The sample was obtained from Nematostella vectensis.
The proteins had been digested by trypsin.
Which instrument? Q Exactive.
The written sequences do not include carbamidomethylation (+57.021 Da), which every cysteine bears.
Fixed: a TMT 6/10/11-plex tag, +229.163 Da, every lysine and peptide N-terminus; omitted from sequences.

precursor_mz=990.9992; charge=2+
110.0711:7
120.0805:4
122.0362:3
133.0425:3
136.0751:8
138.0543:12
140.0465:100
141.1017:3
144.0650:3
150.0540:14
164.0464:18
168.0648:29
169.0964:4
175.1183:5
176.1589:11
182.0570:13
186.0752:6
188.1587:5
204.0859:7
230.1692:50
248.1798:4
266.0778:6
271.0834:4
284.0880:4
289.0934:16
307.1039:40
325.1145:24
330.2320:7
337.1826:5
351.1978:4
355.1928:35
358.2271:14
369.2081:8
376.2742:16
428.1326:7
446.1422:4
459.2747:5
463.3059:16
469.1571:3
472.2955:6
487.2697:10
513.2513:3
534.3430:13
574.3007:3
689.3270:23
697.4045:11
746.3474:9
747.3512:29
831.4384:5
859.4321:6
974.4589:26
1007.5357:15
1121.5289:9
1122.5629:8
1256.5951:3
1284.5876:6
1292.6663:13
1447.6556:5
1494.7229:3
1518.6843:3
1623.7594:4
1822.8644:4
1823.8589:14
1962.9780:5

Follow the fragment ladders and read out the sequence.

Precursor (2+) at m/z 990.9992: neutral mass 1979.984 Da.

The y series goes from the C-terminus, and its starting value is water plus a proton (19.018):
y1 376.2742: +357.2564 = K(+229.16)
y2 463.3059: +87.0317 = S
y3 534.3430: +71.0371 = A
y4 697.4045: +163.0615 = Y
y6 1007.5357: +310.1312 = a gap that could be F + Y
y7 1122.5629: +115.0272 = D
y9 1292.6663: +170.1034 = a gap that could be A + V, or G + L/I
y11 1494.7229: +202.0566 = a gap that could be D + S
y12 1623.7594: +129.0365 = E
End of the y ladder to MH+: 357.23 = Q with the terminal +229.16

b ions in order from the N-terminus, measured from a proton (1.007):
b1 358.2271: +357.2198 = Q with the terminal +229.16
b2 487.2697: +129.0426 = E
b3 574.3007: +87.0310 = S
b4 689.3270: +115.0263 = D
b5 746.3474: +57.0204 = G
b6 859.4321: +113.0847 = L/I
b7 974.4589: +115.0268 = D
b8 1121.5289: +147.0700 = F
b9 1284.5876: +163.0587 = Y
b10 1447.6556: +163.0680 = Y
b11 1518.6843: +71.0287 = A
Difference between MH+ less water and the last b ion: 444.30 = a gap that could be K(+229.16) + S

QESDGIDFYYASK matches; calculated mass 1979.988 Da. The ladders do not distinguish L from I.

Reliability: 0.99
Peak labels:
230.17	whole tag
974.46	b7
689.33	b4
376.27	y1
463.31	y2
1007.54	y6
358.23	b1
534.34	y3
1292.67	y9
697.40	y4
487.27	b2
746.35	b5
1121.53	b8
1122.56	y7
136.08	immonium Y
330.23	a1
1284.59	b9
859.43	b6
459.27	a2
1447.66	b10
831.44	a6
120.08	immonium F
1623.76	y12
1494.72	y11
1518.68	b11
574.30	b3
1256.60	a9